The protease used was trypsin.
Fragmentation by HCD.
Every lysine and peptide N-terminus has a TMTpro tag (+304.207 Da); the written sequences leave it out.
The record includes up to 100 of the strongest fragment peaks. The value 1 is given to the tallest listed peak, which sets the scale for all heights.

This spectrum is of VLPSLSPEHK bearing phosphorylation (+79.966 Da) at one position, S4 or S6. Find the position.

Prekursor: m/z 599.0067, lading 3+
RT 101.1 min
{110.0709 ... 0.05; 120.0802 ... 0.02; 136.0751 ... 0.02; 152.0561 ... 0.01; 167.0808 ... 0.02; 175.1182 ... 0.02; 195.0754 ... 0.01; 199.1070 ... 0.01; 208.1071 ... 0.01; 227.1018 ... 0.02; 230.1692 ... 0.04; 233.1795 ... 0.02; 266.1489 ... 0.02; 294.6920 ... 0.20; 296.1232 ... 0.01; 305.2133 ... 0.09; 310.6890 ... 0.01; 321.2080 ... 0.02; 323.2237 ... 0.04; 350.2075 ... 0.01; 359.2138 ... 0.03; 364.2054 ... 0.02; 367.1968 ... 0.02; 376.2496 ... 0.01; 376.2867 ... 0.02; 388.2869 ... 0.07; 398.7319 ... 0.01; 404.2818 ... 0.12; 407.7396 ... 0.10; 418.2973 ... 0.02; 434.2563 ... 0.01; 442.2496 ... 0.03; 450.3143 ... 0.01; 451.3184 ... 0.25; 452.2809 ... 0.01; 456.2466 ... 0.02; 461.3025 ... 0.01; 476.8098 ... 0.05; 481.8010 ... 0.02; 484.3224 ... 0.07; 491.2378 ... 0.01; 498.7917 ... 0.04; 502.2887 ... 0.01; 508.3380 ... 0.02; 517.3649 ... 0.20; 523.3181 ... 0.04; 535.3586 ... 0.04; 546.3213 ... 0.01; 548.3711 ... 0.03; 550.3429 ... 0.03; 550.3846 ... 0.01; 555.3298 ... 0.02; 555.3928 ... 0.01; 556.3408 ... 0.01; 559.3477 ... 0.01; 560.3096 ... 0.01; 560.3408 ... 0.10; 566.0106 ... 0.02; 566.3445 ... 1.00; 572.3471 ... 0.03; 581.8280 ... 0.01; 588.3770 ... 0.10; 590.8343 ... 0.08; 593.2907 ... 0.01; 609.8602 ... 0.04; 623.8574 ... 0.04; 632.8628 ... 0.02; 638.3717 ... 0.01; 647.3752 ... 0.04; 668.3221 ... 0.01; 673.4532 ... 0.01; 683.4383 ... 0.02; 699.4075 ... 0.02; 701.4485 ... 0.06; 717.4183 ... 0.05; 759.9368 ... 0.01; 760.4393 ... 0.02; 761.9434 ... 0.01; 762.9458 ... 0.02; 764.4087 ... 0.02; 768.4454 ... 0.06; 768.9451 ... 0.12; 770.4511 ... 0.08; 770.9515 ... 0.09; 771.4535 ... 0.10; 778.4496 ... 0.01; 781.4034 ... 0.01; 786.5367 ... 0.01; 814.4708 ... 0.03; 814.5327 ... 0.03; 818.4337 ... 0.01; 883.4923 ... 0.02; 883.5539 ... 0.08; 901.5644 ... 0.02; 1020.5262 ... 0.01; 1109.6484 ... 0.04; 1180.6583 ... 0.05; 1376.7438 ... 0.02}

What is seen for y(5)²⁺ at 491.2378, b(4) at 701.4485 and b(5) at 814.5327 fits S6 and does not fit S4. The modification lies on S6, hence VLPSLS(ph)PEHK.

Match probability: 99%
Fragment ions: y(1) +K = 451.3184 | y(2) +H = 588.3770 | y(2)²⁺ = 294.6920 | y(3) +E = 717.4183 | y(3)²⁺ = 359.2138 | y(4) +P = 814.4708 | y(4)²⁺ = 407.7396 | y(5)²⁺ +S(ph) = 491.2378 | b(1) +V = 404.2818 | b(2) +L = 517.3649 | b(4) +PS = 701.4485 | b(5) +L = 814.5327 | y(3)-H2O = 699.4075 | y(3)-H2O²⁺ = 350.2075 | y(4)-H2O²⁺ = 398.7319 | y(5)-H3PO4 = 883.4923 | y(5)-H3PO4²⁺ = 442.2496 | y(6)-H3PO4²⁺ = 498.7917 | y(8)-H3PO4 = 1180.6583 | y(8)-H3PO4²⁺ = 590.8343 | y(9)-H3PO4²⁺ = 647.3752 | b(4)-H2O = 683.4383 | b(6)-H3PO4 = 883.5539 | b(8)-H3PO4 = 1109.6484 | b(9)-H3PO4²⁺ = 623.8574 | a(1) = 376.2867 | a(4) = 673.4532 | a(5) = 786.5367 | p-H3PO4³⁺ = 566.3445 | PE-CO internal = 199.1070 | PE internal = 227.1018 | imm H = 110.0709 | whole tag = 305.2133